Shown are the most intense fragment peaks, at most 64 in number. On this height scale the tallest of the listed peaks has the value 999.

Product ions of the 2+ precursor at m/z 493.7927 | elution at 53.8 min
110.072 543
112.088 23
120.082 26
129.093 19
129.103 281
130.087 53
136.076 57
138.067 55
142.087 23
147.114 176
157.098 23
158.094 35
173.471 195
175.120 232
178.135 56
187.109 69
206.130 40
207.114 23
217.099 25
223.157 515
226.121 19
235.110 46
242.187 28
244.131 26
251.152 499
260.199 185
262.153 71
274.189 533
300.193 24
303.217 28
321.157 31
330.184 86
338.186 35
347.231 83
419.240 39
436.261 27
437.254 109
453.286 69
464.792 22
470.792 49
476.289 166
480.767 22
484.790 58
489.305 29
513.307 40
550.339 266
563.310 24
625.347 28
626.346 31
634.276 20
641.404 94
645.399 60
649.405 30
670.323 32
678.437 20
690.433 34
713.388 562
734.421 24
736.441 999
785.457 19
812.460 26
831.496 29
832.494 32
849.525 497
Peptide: HLK[Carboxymethyl]IVYR (prob. 0.75); or another sequence or form (prob. 0.25)
Observed mass: 985.571 Da
Assigned peaks: 175.120: y1; 338.186: y2; 736.441: y5; 849.525: y6; 251.152: b2; 437.254: b3; 550.339: b4; 649.405: b5; 158.094: y1-NH3; 321.157: y2-NH3; 832.494: y6-NH3; 419.240: b3-H2O; 223.157: a2; 484.790: prec-H2O++; 300.193: internal LK[Carboxymethyl]; 110.072: H immonium; 112.088: R-NH3 immonium; 136.076: Y immonium

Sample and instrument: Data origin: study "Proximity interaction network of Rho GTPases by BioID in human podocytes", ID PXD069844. The sample was obtained from Homo sapiens. Protease: trypsin. Recorded on Orbitrap Fusion.